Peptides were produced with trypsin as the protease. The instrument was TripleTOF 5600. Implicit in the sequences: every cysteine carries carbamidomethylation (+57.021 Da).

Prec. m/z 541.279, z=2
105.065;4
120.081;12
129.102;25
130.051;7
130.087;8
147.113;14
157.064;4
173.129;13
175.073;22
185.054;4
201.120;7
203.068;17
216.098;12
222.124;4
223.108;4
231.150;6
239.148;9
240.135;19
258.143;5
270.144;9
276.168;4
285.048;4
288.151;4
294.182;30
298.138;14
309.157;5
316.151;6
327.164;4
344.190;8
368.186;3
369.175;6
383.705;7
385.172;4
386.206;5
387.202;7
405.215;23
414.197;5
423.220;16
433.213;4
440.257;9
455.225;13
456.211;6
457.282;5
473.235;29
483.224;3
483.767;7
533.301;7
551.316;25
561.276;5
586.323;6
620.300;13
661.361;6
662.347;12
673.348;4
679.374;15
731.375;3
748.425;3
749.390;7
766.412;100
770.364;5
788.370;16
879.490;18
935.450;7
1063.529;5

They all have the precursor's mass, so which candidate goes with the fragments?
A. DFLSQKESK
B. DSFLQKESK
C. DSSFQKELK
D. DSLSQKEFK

D, DSLSQKEFK. For the b and y ions, the match counts are 3 for A, 6 for B, 6 for C and 15 for D.

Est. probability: 99%
Annotation: y1+ 147.11, y2+ 294.18, y3+ 423.22, y4+ 551.32, y4++ 276.17, y5+ 679.37, y6+ 766.41, y6++ 383.71, y7+ 879.49, y7++ 440.26, y8++ 483.77, b2+ 203.07, b3+ 316.15, b7+ 788.37, b8+ 935.45, y1-H2O+ 129.10, y1-NH3+ 130.09, y3-H2O+ 405.22, y4-H2O+ 533.30, y5-H2O+ 661.36, y5-NH3+ 662.35, y6-NH3+ 749.39, b2-H2O+ 185.05, b3-H2O+ 298.14, b4-H2O+ 385.17, b7-H2O+ 770.36, a2+ 175.07, a3+ 288.15, int(SQ) 216.10, int(KE-H2O) 240.14, int(KE) 258.14, int(QKE) 386.21, int(SQKE) 473.24, immonium F 120.08